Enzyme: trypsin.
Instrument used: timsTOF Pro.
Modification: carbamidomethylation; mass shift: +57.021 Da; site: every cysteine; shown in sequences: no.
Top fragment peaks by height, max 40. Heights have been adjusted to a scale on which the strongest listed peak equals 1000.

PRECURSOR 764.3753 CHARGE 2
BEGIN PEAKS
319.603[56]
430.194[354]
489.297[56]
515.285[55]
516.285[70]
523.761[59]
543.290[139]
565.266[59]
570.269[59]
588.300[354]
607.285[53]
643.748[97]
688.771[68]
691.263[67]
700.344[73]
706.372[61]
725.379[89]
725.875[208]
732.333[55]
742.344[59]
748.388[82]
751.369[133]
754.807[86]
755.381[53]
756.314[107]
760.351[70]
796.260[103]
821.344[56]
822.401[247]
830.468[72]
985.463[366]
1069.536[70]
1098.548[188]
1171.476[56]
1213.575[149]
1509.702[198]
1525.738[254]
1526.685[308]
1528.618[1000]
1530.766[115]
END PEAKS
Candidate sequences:
1. SNIDIYAYPSQEK - confident
PTMs: none | Monoisotopic mass: 1526.7253 Da | Share of listed intensity explained: 33% | Protein's organism: Plasmodium berghei | Neutral mass: 1526.736 Da
Matched peaks: 588.30 -> y(5); 751.37 -> y(6); 822.40 -> y(7); 985.46 -> y(8); 1098.55 -> y(9); 1213.58 -> y(10); 607.29 -> y(10)(2+); 430.19 -> b(4); 760.35 -> b(7)-NH3